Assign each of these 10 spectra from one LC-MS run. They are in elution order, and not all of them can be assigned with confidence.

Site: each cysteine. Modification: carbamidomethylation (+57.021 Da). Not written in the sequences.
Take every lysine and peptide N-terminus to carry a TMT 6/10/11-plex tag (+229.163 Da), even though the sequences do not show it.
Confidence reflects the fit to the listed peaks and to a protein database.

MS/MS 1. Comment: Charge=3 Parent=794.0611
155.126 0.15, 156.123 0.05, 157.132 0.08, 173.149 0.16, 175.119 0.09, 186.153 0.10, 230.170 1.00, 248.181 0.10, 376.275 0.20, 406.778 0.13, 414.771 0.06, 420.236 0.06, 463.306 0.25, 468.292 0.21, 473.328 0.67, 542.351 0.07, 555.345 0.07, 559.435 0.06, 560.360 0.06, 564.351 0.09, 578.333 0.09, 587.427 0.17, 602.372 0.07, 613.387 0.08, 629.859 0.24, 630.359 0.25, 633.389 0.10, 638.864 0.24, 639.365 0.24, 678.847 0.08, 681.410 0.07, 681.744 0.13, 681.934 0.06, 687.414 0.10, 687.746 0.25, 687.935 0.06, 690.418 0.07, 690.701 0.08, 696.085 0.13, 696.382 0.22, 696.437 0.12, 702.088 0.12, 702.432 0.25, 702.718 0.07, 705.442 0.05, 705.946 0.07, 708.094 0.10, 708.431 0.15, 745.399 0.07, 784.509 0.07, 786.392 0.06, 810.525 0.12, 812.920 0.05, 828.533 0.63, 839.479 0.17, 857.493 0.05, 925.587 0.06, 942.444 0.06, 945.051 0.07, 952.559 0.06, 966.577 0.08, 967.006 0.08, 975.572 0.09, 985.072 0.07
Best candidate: KGTT(ph)PPRS(ph)PEAS(ph)PK [0.80]; else KGT(ph)TPPRS(ph)PEAS(ph)PK [0.10]
Too few site-determining ions to place the modification firmly.
Fragment assignments under the best match:
376.275: y(1)
473.328: y(2)
587.427: b(1)
638.864: b(7)(2+)
542.351: y(3)-98
613.387: y(4)-98
839.479: y(6)-98
678.847: y(10)-98(2+)
828.533: b(4)-98
414.771: b(4)-98(2+)
925.587: b(5)-98
463.306: b(5)-98(2+)
629.859: b(7)-18(2+)
630.359: b(7)-17(2+)
559.435: a(1)
230.170: intact tag
639.365: b(7)(2+) M+1

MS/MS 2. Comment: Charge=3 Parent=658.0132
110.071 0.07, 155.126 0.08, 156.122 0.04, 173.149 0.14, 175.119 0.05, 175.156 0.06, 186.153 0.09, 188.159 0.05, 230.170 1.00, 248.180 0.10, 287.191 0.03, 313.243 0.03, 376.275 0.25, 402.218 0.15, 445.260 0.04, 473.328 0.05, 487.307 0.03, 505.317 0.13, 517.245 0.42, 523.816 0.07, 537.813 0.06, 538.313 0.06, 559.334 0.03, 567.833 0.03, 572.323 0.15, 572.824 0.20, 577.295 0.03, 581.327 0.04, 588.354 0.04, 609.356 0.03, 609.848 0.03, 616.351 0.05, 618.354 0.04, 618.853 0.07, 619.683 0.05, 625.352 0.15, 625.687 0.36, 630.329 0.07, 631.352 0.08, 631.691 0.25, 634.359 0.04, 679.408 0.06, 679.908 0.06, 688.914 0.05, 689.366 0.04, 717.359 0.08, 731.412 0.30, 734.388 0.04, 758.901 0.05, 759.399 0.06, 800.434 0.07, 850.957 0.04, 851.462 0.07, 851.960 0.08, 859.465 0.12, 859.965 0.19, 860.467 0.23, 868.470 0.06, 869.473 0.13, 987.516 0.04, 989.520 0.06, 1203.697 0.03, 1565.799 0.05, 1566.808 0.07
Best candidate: GDDLSKS(ph)PEEK [0.99]
Chemical formula: C73[13C]12H142N16[15N]3O31P | Calculated monoisotopic mass: 1971.0170 Da | Bond coverage: 10 of 10
Fragment assignments:
376.275: y(1)
505.317: y(2)
634.359: y(3)
731.412: y(4)
287.191: b(1)
402.218: b(2)
517.245: b(3)
630.329: b(4)
717.359: b(5)
537.813: b(6)(2+)
487.307: y(2)-18
616.351: y(3)-18
800.434: y(5)-98
679.408: y(8)-98(2+)
572.323: b(7)-98(2+)
689.366: a(5)
625.352: precursor-98(3+)
230.170: intact tag
538.313: b(6)(2+) M+1
572.824: b(7)-98(2+) M+1
679.908: y(8)-98(2+) M+1

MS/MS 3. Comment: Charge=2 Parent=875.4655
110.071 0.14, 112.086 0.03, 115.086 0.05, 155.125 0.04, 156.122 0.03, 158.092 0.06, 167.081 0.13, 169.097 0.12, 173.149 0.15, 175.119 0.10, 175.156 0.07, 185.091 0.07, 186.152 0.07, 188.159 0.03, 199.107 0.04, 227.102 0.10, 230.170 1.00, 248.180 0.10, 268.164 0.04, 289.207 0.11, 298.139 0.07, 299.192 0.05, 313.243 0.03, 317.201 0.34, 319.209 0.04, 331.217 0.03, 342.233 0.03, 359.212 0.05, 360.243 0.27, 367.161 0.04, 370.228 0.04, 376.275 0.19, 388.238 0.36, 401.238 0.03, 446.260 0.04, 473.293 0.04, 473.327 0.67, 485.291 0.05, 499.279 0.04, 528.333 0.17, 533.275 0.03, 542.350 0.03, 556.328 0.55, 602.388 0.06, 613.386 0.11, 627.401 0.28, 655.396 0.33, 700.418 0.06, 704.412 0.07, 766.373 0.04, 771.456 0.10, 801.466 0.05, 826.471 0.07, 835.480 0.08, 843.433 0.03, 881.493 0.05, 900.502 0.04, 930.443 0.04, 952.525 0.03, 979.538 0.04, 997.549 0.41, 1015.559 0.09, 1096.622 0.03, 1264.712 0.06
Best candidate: SAPAVPEASAS(ph)PK [0.90]; else SAPAVPEAS(ph)ASPK [0.05]
Too few site-determining ions to place the modification firmly.
Chemical formula: C68[13C]8H127N16[15N]2O26P | Calculated monoisotopic mass: 1748.9116 Da | Bond coverage: 9 of 12 | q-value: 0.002
Fragment assignments under the best match:
376.275: y(1)
473.327: y(2)
317.201: b(1)
388.238: b(2)
485.291: b(3)
556.328: b(4)
655.396: b(5)
881.493: b(7)
952.525: b(8)
542.350: y(3)-98
613.386: y(4)-98
700.418: y(5)-98
771.456: y(6)-98
900.502: y(7)-98
997.549: y(8)-98
499.279: y(8)-98(2+)
1096.622: y(9)-98
1264.712: y(11)-98
370.228: b(2)-18
289.207: a(1)
360.243: a(2)
528.333: a(4)
627.401: a(5)
826.471: precursor-98(2+)
169.097: internal AP
199.107: internal PE-28
227.102: internal PE
268.164: internal PAV
298.139: internal PEA
230.170: intact tag

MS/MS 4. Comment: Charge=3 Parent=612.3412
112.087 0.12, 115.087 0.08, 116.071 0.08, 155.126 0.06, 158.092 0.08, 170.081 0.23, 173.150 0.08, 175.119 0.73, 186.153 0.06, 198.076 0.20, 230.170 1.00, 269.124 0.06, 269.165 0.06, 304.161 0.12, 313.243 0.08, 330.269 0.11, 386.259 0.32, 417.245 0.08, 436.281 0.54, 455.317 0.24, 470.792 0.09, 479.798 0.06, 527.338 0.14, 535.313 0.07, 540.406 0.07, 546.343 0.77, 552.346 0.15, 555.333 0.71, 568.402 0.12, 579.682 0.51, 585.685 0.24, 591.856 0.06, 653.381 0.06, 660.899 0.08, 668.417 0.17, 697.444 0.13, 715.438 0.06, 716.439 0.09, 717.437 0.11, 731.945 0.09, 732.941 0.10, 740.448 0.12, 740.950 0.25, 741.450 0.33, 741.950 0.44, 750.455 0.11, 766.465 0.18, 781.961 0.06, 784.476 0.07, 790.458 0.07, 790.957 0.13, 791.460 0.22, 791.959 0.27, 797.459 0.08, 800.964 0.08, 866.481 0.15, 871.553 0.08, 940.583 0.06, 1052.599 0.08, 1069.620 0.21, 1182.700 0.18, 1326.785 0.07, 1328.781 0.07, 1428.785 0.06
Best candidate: not identified

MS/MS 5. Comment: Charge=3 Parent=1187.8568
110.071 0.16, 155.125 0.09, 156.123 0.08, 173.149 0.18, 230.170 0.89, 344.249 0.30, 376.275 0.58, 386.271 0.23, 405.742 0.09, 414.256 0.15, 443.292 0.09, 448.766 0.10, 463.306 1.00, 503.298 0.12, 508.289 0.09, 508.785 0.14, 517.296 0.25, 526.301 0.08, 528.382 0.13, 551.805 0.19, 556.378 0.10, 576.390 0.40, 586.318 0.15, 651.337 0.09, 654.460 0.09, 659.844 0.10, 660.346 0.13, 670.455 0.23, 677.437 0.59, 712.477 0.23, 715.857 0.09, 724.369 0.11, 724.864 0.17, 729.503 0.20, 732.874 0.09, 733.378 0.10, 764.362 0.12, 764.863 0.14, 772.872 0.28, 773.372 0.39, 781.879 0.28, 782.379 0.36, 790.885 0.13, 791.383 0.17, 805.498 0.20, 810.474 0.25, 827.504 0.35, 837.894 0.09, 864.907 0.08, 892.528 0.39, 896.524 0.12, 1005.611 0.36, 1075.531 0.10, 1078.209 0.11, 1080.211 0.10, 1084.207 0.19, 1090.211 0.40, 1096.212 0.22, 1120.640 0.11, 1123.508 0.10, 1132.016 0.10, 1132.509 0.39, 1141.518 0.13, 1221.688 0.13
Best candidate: RGLRDS(ph)HSSEEDEAS(ph)S(ph)QTDLSQTISK [0.80]
Fragment assignments:
376.275: y(1)
463.306: y(2)
576.390: y(3)
677.437: y(4)
805.498: y(5)
892.528: y(6)
1005.611: y(7)
1120.640: y(8)
1221.688: y(9)
386.271: b(1)
443.292: b(2)
556.378: b(3)
712.477: b(4)
827.504: b(5)
414.256: b(5)(2+)
810.474: b(5)-17
405.742: b(5)-17(2+)
896.524: b(6)-98
448.766: b(6)-98(2+)
517.296: b(7)-98(2+)
790.885: b(12)-98(2+)
528.382: a(3)
110.071: imm(H)
230.170: intact tag
791.383: b(12)-98(2+) M+1

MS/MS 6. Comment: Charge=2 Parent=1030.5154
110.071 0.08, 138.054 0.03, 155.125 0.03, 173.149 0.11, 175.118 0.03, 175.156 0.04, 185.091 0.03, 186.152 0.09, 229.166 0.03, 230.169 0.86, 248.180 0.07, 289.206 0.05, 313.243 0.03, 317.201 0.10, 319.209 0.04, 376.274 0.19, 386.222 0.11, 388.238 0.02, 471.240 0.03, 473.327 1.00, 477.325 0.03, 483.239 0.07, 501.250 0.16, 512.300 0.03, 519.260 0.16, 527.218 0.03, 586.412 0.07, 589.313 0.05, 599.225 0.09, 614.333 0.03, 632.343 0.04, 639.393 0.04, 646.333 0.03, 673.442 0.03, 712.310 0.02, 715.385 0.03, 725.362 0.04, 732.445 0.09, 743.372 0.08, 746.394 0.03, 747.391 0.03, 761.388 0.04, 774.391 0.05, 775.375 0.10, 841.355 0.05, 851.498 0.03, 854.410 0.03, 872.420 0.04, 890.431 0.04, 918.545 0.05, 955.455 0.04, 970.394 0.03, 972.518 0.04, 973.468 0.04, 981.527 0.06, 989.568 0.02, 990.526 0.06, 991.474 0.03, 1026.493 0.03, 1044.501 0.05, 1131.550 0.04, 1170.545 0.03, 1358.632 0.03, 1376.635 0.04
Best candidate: SS(ph)DLEETAGSTSIPK [0.65]; else S(ph)SDLEETAGSTSIPK [0.20]; else SSDLEET(ph)AGSTSIPK [0.10]
Too few site-determining ions to place the modification firmly.
Fragment assignments under the best match:
376.274: y(1)
473.327: y(2)
586.412: y(3)
673.442: y(4)
918.545: y(7)
872.420: y(14)(2+)
317.201: b(1)
599.225: b(3)
712.310: b(4)
841.355: b(5)
970.394: b(6)
386.222: b(2)-98
501.250: b(3)-98
614.333: b(4)-98
743.372: b(5)-98
973.468: b(7)-98
1044.501: b(8)-98
1376.635: b(12)-98
289.206: a(1)
981.527: precursor-98(2+)
230.169: intact tag

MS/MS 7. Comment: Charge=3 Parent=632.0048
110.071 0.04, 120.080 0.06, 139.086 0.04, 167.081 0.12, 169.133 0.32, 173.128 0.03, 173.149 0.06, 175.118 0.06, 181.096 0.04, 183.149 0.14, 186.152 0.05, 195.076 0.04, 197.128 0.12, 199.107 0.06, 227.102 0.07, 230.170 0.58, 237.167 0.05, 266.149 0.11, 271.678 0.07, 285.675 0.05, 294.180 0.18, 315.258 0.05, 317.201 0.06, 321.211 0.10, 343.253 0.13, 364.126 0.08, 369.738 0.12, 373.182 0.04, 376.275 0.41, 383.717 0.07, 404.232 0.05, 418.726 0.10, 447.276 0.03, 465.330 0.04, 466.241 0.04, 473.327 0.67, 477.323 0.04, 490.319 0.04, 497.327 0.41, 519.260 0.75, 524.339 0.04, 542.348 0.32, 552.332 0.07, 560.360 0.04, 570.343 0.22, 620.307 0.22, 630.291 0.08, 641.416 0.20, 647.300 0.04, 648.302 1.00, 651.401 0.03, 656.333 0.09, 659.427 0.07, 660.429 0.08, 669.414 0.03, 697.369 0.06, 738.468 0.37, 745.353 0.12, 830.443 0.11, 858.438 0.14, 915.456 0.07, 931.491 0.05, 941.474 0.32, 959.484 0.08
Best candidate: SSDQ(deam)PLT(ph)VPVSPK [0.70]
Fragment assignments:
376.275: y(1)
473.327: y(2)
237.167: y(2)(2+)
560.360: y(3)
659.427: y(4)
317.201: b(1)
404.232: b(2)
519.260: b(3)
648.302: b(4)
745.353: b(5)
858.438: b(6)
542.348: y(3)-18
271.678: y(3)-18(2+)
641.416: y(4)-18
321.211: y(4)-18(2+)
738.468: y(5)-18
369.738: y(5)-18(2+)
630.291: b(4)-18
941.474: b(7)-98
620.307: a(4)
830.443: a(6)
169.133: internal VP-28
197.128: internal VP
199.107: internal Q(deam)P-28
227.102: internal Q(deam)P
230.170: intact tag

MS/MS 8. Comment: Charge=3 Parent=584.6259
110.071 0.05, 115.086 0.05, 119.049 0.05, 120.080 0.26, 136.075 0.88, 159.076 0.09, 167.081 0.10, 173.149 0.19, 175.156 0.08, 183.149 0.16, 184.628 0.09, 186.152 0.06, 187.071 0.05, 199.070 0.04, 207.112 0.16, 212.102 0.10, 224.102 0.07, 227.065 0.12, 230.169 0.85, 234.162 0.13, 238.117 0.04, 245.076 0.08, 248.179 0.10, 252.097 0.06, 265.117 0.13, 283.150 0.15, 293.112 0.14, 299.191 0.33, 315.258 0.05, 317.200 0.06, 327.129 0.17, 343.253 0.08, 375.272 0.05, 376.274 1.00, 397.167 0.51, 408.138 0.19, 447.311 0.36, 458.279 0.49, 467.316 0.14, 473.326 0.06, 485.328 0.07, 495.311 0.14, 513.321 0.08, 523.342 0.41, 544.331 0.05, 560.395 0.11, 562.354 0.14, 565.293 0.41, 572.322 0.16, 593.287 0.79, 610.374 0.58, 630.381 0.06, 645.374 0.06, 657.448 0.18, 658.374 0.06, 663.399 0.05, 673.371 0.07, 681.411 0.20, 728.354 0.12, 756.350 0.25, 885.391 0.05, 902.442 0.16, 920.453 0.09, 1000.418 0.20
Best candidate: S(ph)PVYEDAASFK [0.99]
Chemical formula: C71[13C]8H121N14[15N]2O26P | Calculated monoisotopic mass: 1750.8585 Da | Bond coverage: 9 of 10 | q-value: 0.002
Fragment assignments:
376.274: y(1)
523.342: y(2)
610.374: y(3)
681.411: y(4)
397.167: b(1)
593.287: b(3)
756.350: b(4)
885.391: b(5)
1000.418: b(6)
663.399: y(4)-18
495.311: b(3)-98
658.374: b(4)-98
902.442: b(6)-98
565.293: a(3)
728.354: a(4)
159.076: internal AS
187.071: internal DA
227.065: internal ED-18
245.076: internal ED
265.117: internal YE-28
293.112: internal YE
408.138: internal YED
120.080: imm(F)
136.075: imm(Y)
230.169: intact tag

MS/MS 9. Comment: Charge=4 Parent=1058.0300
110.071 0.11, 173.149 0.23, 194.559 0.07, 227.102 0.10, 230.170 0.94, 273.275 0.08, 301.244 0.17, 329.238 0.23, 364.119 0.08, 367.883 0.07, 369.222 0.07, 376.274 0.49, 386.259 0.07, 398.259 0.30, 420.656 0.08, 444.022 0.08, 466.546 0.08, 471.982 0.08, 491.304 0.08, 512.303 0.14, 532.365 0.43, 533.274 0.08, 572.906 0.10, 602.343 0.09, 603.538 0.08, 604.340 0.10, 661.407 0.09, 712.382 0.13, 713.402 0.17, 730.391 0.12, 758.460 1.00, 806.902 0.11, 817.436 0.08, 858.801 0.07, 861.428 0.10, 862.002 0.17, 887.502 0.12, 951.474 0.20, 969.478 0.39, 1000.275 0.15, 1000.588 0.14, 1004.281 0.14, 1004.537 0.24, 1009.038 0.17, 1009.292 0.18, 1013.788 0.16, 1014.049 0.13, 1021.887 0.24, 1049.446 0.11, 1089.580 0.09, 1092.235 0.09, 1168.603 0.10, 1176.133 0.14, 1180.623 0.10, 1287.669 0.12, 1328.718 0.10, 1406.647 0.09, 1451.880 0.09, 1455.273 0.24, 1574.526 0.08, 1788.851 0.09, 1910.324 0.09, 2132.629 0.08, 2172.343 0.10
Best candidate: VSNAESS(ph)T(ph)PKEEPSSIEDRDPQILLEPEGVK at M+1 [0.30]; else VS(ph)NAESST(ph)PKEEPSSIEDRDPQILLEPEGVK at M+1 [0.25]; else VS(ph)NAESS(ph)TPKEEPSSIEDRDPQILLEPEGVK at M+1 [0.10]; else VS(ph)NAES(ph)STPKEEPSSIEDRDPQILLEPEGVK at M+1 [0.10]
Too few site-determining ions to place the modification firmly.
Fragment assignments under the best match:
376.274: y(1)
532.365: y(3)
661.407: y(4)
758.460: y(5)
887.502: y(6)
1000.588: y(7)
862.002: y(13)(2+)
1176.133: y(19)(2+)
1021.887: y(23)(3+)
329.238: b(1)
730.391: b(5)
398.259: b(2)-18
512.303: b(3)-18
712.382: b(5)-18
301.244: a(1)
713.402: internal PKEE
230.170: intact tag

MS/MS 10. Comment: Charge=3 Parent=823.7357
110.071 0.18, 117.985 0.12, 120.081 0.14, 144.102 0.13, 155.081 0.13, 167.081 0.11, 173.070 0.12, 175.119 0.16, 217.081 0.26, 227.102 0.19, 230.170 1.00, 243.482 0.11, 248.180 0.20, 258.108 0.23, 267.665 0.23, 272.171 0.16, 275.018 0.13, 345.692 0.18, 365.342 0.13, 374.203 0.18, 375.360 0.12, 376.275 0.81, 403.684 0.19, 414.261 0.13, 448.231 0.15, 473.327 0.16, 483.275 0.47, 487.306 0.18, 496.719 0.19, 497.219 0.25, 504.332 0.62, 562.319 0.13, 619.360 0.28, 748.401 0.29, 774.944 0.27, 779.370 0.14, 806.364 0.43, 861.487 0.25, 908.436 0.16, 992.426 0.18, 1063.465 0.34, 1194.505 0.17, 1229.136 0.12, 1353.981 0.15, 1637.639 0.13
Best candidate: PSS(ph)PQGEAMVTDVLEDQK [0.90]; else PS(ph)SPQGEAMVTDVLEDQK [0.10]
Too few site-determining ions to place the modification firmly.
Chemical formula: C96[13C]8H172N23[15N]2O39PS | Calculated monoisotopic mass: 2468.1912 Da | Bond coverage: 9 of 17 | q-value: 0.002
Fragment assignments under the best match:
376.275: y(1)
504.332: y(2)
619.360: y(3)
748.401: y(4)
861.487: y(5)
806.364: b(5)
992.426: b(7)
1063.465: b(8)
1194.505: b(9)
487.306: y(2)-17
483.275: b(3)-98
258.108: internal GEA
230.170: intact tag

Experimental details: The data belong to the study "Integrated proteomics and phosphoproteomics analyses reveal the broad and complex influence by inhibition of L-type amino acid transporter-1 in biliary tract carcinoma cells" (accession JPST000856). The sample material stems from Homo sapiens. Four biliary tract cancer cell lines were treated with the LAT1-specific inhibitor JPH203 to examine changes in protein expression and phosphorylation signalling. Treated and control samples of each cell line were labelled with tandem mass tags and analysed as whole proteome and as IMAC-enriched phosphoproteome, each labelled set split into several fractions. Cells treated with JPH203 for 1 day; proteins digested, TMT-labelled, phosphopeptides enriched by immobilized metal affinity chromatography (IMAC) or whole proteome analysed; fractionated; LC-MS/MS on Q Exactive with MS2-based TMT quantitation. Recorded for this sample: strain: HuCCT1; material: biliary tract cancer cells; extract: IMAC phosphopeptide enrichment. The protease used was trypsin. Instrument | Q Exactive.